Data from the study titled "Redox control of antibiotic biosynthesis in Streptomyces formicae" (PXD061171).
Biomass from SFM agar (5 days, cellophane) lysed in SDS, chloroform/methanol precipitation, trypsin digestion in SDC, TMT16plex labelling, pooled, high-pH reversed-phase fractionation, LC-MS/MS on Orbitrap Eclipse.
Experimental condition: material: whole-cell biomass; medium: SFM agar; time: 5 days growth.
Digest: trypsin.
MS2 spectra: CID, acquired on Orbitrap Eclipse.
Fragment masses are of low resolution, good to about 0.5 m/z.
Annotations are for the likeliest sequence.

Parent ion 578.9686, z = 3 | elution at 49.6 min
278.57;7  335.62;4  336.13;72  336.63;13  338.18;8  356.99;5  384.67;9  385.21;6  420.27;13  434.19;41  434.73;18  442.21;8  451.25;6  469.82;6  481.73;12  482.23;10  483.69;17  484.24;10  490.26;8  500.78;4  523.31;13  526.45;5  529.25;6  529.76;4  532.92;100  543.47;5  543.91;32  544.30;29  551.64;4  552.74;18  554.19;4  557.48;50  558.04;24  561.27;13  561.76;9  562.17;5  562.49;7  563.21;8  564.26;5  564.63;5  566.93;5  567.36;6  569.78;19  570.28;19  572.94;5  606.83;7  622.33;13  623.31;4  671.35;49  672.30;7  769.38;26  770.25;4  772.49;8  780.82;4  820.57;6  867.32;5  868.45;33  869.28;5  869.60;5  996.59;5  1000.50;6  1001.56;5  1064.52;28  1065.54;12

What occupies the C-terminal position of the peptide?
Arginine [R].

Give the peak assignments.
336.13 [b3++]; 338.18 [y2]; 384.67 [b4++]; 434.73 [y7++ or b5++]; 442.21 [b1]; 483.69 [b6++]; 523.31 [y4]; 532.92 [y9++]; 557.48 [b7++]; 606.83 [b8++]; 622.33 [y5]; 623.31 [y5 13C]; 671.35 [b3]; 672.30 [b3 13C]; 769.38 [y6]; 770.25 [y6 13C]; 780.82 [b11++]; 868.45 [y7]; 869.28 [y7 13C]; 1064.52 [y9]; 1065.54 [y9 13C]

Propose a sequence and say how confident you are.
(tmtpro)-HNDPVVM(ox)VNAYR, 99%

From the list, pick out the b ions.
b1, b3, b4, b6, b7, b8 and b11.

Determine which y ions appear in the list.
y2, y4, y5, y6, y7 and y9.

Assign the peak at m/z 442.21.
The peak at m/z 442.21 is the ion b1, which here means the first residue (H), charge 1+.

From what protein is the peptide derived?
4-hydroxy-3-methylbut-2-en-1-yl diphosphate synthase (flavodoxin) (ispG, A0A291QKR2), residues 196 to 207.